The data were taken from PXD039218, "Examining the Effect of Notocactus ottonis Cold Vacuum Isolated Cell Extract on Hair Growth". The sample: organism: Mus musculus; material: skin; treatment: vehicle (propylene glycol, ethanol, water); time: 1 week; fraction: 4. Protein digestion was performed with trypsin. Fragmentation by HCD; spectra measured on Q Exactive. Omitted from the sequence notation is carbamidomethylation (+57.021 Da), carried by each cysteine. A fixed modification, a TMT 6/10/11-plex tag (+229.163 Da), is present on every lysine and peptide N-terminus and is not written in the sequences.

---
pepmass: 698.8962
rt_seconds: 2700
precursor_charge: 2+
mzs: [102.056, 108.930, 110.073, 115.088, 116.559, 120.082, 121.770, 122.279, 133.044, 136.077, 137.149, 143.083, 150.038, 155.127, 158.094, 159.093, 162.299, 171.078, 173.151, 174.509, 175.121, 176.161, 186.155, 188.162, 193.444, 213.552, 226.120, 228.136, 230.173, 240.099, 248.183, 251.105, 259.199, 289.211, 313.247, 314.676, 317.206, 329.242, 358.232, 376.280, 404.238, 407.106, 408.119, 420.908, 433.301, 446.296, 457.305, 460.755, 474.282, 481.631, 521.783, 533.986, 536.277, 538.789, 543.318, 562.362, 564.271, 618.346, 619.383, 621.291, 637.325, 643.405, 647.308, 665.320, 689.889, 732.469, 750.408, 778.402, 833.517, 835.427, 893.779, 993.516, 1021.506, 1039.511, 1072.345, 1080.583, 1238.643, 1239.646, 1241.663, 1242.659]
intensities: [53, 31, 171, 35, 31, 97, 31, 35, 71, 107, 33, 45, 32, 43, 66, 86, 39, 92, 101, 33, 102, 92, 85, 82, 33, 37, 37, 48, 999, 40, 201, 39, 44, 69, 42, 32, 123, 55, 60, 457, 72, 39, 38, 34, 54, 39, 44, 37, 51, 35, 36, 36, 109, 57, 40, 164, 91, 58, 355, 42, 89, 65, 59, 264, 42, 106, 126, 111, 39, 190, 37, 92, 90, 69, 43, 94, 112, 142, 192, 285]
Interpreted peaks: 133.04 [imm C(cam)] | 159.09 [imm W] | 230.17 [whole tag] | 289.21 [a1] | 317.21 [b1] | 376.28 [y1] | 404.24 [b2] | 536.28 [a3] | 562.36 [y2] | 564.27 [b3] | 619.38 [y3] | 637.33 [a4] | 647.31 [b4-18] | 665.32 [b4] | 689.89 [parent-18(2+)] | 732.47 [y4] | 750.41 [a5] | 778.40 [b5] | 833.52 [y5] | 835.43 [b6] | 993.52 [a7] | 1021.51 [b7] | 1080.58 [y7]
Best candidate: SSCTIGWK, probability 99%
Calculated monoisotopic mass: 1395.7586 Da
Error: +13.8 ppm
Share of listed intensity explained: 51%
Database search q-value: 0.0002
Measured neutral mass: 1395.778 Da